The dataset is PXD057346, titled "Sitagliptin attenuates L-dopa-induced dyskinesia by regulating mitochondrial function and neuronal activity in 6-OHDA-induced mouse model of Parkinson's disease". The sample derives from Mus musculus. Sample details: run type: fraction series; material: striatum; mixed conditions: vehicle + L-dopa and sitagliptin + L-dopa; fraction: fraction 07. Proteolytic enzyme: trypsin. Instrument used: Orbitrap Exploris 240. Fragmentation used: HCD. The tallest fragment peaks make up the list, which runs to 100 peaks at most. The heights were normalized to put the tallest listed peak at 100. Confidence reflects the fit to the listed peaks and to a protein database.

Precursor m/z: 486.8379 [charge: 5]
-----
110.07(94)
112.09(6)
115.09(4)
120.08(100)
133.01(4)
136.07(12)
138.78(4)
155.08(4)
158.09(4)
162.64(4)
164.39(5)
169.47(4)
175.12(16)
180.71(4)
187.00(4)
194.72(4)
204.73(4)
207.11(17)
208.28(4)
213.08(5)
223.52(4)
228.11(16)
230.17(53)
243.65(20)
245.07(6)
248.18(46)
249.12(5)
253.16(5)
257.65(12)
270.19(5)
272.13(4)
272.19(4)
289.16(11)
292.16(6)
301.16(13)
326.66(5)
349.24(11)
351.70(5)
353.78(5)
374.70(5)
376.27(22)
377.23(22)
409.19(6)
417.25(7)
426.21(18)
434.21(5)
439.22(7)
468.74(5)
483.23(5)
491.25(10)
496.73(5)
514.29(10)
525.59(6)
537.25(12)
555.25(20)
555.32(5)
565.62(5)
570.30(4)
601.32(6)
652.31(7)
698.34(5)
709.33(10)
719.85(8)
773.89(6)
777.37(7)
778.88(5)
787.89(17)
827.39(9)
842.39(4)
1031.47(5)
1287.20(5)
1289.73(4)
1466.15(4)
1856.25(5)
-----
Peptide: (tmt)-FHSFEDQLRGAGFGPEHNR 99%
Elemental formula: C105[13C]4H157N32[15N]O31 | Taxon: Mus musculus | Order not fixed by the main ion series: Q7-G12
Assigned peaks:
- 110.07: H immonium
- 112.09: R-NH3 immonium
- 120.08: F immonium
- 155.08: int(GP)
- 158.09: y1-NH3
- 175.12: y1
- 230.17: cleaved tag
- 245.07: int(ED)
- 257.65: b2^2+
- 270.19: int(LR)
- 272.13: y2-NH3
- 289.16: y2
- 292.16: b3-H2O^2+
- 301.16: b3^2+
- 326.66: y5^2+
- 349.24: a1
- 374.70: b4^2+
- 377.23: b1
- 409.19: y3-NH3
- 426.21: y3
- 439.22: b5^2+
- 483.23: precursor-H2O^5+
- 496.73: b6^2+
- 514.29: b2
- 525.59: b12^3+
- 537.25: y4-H2O
- 555.25: y4
- 601.32: b3
- 652.31: y5
- 709.33: y6
- 719.85: y13^2+
- 777.37: y14^2+
- 778.88: b12-H2O^2+
- 787.89: b12^2+